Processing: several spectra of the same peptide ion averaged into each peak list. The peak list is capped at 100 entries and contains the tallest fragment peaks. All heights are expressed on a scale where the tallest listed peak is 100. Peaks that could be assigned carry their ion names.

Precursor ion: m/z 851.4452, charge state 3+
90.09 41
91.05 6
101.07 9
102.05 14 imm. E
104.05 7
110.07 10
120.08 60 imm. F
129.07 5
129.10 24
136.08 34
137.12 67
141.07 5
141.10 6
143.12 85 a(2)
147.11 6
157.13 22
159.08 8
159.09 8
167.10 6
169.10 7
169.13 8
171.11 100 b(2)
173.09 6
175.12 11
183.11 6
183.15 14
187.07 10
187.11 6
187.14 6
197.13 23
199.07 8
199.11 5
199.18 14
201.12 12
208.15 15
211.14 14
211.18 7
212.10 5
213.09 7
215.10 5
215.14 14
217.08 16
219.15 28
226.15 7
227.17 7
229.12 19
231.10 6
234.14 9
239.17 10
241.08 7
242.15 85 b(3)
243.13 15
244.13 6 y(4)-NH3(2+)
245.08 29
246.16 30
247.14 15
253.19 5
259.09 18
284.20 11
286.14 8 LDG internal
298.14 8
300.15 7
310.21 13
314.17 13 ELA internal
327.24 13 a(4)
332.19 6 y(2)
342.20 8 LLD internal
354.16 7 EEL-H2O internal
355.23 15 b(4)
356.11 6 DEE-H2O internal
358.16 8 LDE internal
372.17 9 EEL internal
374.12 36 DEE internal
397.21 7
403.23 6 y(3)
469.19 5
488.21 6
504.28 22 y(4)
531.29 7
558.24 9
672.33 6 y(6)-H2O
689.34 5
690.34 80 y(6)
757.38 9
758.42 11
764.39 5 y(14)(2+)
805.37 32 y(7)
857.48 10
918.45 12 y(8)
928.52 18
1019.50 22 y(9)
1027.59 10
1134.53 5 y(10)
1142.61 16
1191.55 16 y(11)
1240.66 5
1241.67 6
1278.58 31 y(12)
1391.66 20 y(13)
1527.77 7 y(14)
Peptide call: GLALLDEELAK[Label:13C(6)15N(2)]LSGDTLDGETAFR[Label:13C(6)15N(4)] 99%
Chemical formula: C98[13C]12H180N22[15N]6O40
Calculated monoisotopic mass: 2551.3136 Da
Share of listed intensity explained: 47%
From protein: Alanine--tRNA ligase (alaS, P00957)
Residues: 374-397

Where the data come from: The sample comes from Escherichia coli. The spectra were recorded with HCD fragmentation.